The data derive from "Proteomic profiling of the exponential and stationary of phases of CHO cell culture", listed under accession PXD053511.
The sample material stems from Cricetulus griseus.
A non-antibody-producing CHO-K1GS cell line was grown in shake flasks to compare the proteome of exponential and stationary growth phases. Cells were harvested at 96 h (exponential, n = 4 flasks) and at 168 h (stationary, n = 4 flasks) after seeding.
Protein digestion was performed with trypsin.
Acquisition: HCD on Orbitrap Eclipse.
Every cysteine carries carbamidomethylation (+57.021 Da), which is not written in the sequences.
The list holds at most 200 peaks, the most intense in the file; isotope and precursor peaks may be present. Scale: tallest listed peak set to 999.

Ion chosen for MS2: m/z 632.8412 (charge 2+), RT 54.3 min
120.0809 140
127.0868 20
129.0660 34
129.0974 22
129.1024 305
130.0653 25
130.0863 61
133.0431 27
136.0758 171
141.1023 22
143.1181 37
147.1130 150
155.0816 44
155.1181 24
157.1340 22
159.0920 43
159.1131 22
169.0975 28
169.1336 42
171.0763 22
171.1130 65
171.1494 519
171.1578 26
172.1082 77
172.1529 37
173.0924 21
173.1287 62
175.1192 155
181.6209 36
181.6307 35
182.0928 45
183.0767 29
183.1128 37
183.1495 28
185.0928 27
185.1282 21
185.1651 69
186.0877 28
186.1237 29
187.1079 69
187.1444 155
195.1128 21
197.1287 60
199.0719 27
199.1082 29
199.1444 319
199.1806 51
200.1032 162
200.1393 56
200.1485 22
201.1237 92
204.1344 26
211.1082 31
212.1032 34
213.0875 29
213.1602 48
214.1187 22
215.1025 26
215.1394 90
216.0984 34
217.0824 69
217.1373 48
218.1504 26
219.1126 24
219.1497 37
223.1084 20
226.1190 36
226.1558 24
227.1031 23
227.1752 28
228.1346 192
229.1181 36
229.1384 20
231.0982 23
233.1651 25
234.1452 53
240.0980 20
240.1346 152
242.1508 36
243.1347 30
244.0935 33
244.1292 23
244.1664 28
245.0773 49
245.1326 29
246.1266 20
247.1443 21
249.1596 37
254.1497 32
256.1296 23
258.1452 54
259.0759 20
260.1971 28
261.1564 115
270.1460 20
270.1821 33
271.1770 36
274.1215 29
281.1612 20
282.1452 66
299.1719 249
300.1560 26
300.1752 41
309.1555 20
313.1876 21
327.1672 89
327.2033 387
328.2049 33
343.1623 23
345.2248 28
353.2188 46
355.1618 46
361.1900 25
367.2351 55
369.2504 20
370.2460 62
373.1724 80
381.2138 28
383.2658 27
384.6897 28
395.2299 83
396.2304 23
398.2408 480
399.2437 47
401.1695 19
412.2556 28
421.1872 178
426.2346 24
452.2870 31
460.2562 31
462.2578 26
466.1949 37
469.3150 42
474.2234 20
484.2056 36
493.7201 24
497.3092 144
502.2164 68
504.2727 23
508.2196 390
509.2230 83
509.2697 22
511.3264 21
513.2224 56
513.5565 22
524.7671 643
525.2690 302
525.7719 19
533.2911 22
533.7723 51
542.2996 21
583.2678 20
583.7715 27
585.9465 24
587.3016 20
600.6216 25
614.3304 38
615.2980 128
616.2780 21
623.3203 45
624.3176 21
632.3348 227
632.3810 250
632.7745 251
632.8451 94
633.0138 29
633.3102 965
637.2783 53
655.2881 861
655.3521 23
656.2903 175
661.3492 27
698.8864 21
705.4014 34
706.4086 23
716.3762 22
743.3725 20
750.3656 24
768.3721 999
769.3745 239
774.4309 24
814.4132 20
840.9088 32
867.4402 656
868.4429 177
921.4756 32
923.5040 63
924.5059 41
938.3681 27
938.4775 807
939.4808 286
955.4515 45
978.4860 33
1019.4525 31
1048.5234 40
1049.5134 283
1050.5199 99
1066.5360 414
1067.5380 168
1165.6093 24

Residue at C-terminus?
K, that is, lysine.

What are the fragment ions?
768.3721 -> y7, 655.2881 -> y6, 938.4775 -> y9, 867.4402 -> y8, 524.7671 -> y10-H2O^2, 171.1494 -> a2, 398.2408 -> b4, 1066.5360 -> y10, 508.2196 -> y5, 327.2033 -> b3, 199.1444 -> b2, 129.1024 -> y1-H2O, 525.2690 -> y10-H2O^2 isotope, 939.4808 -> y9 isotope, 1049.5134 -> y10-NH3, 299.1719 -> VQA internal, 769.3745 -> y7 isotope, 228.1346 -> VQ internal, 421.1872 -> y4, 868.4429 -> y8 isotope, 656.2903 -> y6 isotope, 1067.5380 -> y10 isotope, 200.1032 -> QA internal, 147.1130 -> y1, 497.3092 -> b5, 120.0809 -> imm. F, 261.1564 -> y3, 1050.5199 -> y10-NH3 isotope, 632.8451 -> precursor^2, 509.2230 -> y5 isotope, 172.1082 -> QA-CO internal, 185.1651 -> VI-CO internal, 187.1079 -> y2-NH3, 171.1130 -> AV internal, 370.2460 -> a4, 130.0863 -> y1-NH3, 200.1393 -> VQ-CO internal, 637.2783 -> y6-H2O, 533.7723 -> y10^2, 213.1602 -> VI internal, 399.2437 -> b4 isotope, 469.3150 -> a5, 300.1752 -> VQA internal isotope, 1048.5234 -> y10-H2O, 172.1529 -> a2 isotope, 143.1181 -> AV-CO internal, 328.2049 -> b3 isotope, 186.1237 -> y2-H2O, 381.2138 -> b4-NH3, 412.2556 -> QAVI internal, 384.6897 -> y7^2, 133.0431 -> imm. C(cam), 204.1344 -> y2, 1165.6093 -> y11, 750.3656 -> y7-H2O, 244.1292 -> y3-NH3, 229.1384 -> VQ internal isotope, 525.7719 -> y10-H2O^2 2nd isotope

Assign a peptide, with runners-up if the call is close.
1. VVQAVIFSCGGK | high

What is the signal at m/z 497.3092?
That's b5 at m/z 497.3092, in other words the first 5 residues (VVQAV), charge 1+.